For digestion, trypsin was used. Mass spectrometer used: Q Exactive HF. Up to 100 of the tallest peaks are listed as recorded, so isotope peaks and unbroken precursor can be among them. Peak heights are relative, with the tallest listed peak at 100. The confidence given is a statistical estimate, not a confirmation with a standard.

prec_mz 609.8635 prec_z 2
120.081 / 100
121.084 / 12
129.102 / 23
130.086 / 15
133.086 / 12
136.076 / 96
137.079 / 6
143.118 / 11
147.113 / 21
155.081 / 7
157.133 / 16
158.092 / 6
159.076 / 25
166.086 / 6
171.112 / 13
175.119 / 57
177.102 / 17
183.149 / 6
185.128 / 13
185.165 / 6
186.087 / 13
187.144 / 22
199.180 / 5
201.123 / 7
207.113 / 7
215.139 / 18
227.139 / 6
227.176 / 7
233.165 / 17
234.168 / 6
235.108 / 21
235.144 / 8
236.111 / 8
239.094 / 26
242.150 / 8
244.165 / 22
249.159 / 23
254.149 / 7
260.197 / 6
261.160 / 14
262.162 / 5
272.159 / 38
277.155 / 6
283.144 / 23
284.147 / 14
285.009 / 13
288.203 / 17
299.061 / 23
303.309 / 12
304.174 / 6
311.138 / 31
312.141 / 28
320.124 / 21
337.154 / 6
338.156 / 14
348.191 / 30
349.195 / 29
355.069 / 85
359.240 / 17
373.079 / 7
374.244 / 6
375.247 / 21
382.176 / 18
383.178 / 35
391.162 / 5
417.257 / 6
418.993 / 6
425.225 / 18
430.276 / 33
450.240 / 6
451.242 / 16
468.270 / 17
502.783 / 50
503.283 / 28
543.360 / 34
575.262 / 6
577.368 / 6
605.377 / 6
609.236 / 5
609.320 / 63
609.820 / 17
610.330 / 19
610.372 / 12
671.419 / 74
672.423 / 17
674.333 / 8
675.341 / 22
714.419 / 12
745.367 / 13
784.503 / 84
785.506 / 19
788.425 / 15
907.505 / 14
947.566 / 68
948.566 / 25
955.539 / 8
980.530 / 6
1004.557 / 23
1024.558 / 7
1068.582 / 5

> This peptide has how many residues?
11 residues in total.

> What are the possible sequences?
TGLYLQLAALR
Estimated confidence: high, 99%

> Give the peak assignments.
136.076 immonium Y | 784.503 y7 | 671.419 y6 | 947.566 y8 | 175.119 y1 | 272.159 b3 | 543.360 y5 | 430.276 y4 | 948.566 y8 13C | 159.076 b2 | 244.165 a3 | 785.506 y7 13C | 359.240 y3 | 672.423 y6 13C | 288.203 y2 | 254.149 b3-H2O | 137.079 immonium Y 13C | 158.092 y1-NH3

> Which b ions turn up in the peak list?
b2 and b3.

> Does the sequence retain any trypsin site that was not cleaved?
It has none.

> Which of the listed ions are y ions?
y1, y2, y3, y4, y5, y6, y7 and y8.